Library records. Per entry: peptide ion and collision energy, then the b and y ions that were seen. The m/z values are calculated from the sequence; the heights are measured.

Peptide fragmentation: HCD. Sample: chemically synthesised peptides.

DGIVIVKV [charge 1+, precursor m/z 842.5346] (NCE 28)
{246.181, 24} [y(2)]
{286.140, 43} [b(3)]
{345.250, 25} [y(3)]
{385.208, 100} [b(4)]
{458.334, 18} [y(4)]
{498.292, 80} [b(5)]
{557.402, 8} [y(5)]
{597.361, 31} [b(6)]
{725.456, 3} [b(7)]
{727.508, 10} [y(7)]

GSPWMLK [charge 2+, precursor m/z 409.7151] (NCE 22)
{145.061, 10} [b(2)]
{147.113, 2} [y(1)]
{242.114, 1} [b(3)]
{260.197, 1} [y(2)]
{289.162, 1} [y(4)^2]
{337.688, 100} [y(5)^2]
{381.204, 2} [y(6)^2]
{391.237, 2} [y(3)]
{428.193, 1} [b(4)]
{559.233, 1} [b(5)]
{577.317, 4} [y(4)]
{672.317, 1} [b(6)]
{674.369, 30} [y(5)]

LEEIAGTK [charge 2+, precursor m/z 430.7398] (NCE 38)
{147.113, 100} [y(1)]
{243.134, 49} [b(2)]
{248.160, 32} [y(2)]
{305.182, 71} [y(3)]
{372.177, 15} [b(3)]
{376.219, 92} [y(4)]
{489.303, 42} [y(5)]
{618.346, 35} [y(6)]
{747.388, 63} [y(7)]

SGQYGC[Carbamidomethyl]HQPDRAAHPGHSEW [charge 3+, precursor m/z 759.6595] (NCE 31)
{145.061, 15} [b(2)]
{205.097, 29} [y(1)]
{273.119, 44} [b(3)]
{508.206, 12} [b(9)^2]
{558.231, 12} [y(4)]
{615.252, 8} [y(5)]
{680.313, 41} [y(12)^2]
{712.305, 100} [y(6)]
{714.807, 13} [b(13)^2]
{744.342, 39} [y(13)^2]
{783.337, 74} [b(14)^2]
{812.872, 35} [y(14)^2]
{860.374, 29} [b(16)^2]
{918.352, 10} [b(8)]
{921.398, 43} [y(16)^2]
{928.903, 15} [b(17)^2]
{1002.930, 55} [y(17)^2]

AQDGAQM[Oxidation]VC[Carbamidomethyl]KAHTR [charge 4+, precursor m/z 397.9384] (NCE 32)
{175.119, 36} [y(1)]
{200.103, 58} [b(2)]
{276.167, 38} [y(2)]
{306.682, 30} [y(5)^2]
{386.698, 100} [y(6)^2]
{406.534, 22} [y(10)^3]
{413.226, 62} [y(3)]
{425.541, 22} [y(11)^3]
{436.232, 39} [y(7)^2]
{484.263, 77} [y(4)]
{509.750, 73} [y(8)^2]
{573.779, 42} [y(9)^2]
{612.358, 51} [y(5)]
{637.808, 27} [y(11)^2]
{772.388, 50} [y(6)]

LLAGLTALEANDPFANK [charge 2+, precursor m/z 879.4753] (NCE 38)
{147.113, 14} [y(1)]
{227.175, 42} [b(2)]
{261.156, 28} [y(2)]
{298.213, 10} [b(3)]
{332.193, 23} [y(3)]
{355.234, 18} [b(4)]
{576.314, 100} [y(5)]
{805.384, 9} [y(7)]
{876.421, 11} [y(8)]
{1005.464, 11} [y(9)]
{1118.548, 10} [y(10)]
{1189.585, 7} [y(11)]
{1290.632, 10} [y(12)]

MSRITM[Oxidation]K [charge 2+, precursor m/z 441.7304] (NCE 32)
{147.113, 100} [y(1)]
{294.148, 8} [y(2)]
{375.181, 47} [b(3)]
{488.265, 8} [b(4)]
{589.313, 79} [b(5)]
{736.348, 21} [b(6)]
{751.413, 30} [y(6)]

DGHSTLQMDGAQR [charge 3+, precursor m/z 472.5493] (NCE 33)
{173.056, 4} [b(2)]
{175.119, 39} [y(1)]
{303.178, 14} [y(2)]
{306.143, 7} [b(6)^2]
{310.115, 16} [b(3)]
{370.172, 4} [b(7)^2]
{374.215, 12} [y(3)]
{397.147, 11} [b(4)]
{431.236, 100} [y(4)]
{498.194, 28} [b(5)]
{546.263, 88} [y(5)]
{611.278, 32} [b(6)]
{677.304, 68} [y(6)]
{739.337, 23} [b(7)]
{805.362, 5} [y(7)]